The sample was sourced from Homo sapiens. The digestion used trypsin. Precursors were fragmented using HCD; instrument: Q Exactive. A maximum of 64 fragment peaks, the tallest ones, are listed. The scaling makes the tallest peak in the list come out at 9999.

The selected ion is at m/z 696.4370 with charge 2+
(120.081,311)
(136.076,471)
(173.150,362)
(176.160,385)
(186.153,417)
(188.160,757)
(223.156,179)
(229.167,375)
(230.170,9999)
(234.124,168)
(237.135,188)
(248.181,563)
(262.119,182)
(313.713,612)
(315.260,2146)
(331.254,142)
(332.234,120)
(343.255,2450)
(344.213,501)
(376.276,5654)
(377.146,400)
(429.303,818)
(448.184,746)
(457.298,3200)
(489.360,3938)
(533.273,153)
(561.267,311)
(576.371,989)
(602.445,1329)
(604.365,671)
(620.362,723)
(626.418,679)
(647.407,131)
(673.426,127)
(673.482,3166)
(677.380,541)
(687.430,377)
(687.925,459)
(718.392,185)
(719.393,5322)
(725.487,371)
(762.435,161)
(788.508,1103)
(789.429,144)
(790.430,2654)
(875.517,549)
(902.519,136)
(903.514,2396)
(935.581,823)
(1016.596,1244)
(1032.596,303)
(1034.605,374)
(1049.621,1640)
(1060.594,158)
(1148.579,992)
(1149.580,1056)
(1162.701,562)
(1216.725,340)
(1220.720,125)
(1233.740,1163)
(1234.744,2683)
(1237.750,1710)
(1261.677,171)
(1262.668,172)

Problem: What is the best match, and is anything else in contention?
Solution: [+229.1629]-INFDALLK[+229.1629] 99%

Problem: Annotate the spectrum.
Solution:
| m/z | ion |
|---|---|
| 376.276 | y1 |
| 489.360 | y2 |
| 602.445 | y3 |
| 673.482 | y4 |
| 788.508 | y5 |
| 935.581 | y6 |
| 1049.621 | y7 |
| 343.255 | b1 |
| 457.298 | b2 |
| 604.365 | b3 |
| 719.393 | b4 |
| 790.430 | b5 |
| 903.514 | b6 |
| 1016.596 | b7 |
| 1032.596 | y7-17 |
| 315.260 | a1 |
| 429.303 | a2 |
| 576.371 | a3 |
| 762.435 | a5 |
| 875.517 | a6 |
| 687.430 | p-18^2+ |
| 687.925 | p-17^2+ |
| 234.124 | int NF-28 |
| 262.119 | int NF |
| 377.146 | int NFD |
| 448.184 | int NFDA |
| 120.081 | imm F |
| 230.170 | tag ion |

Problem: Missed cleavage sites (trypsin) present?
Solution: None.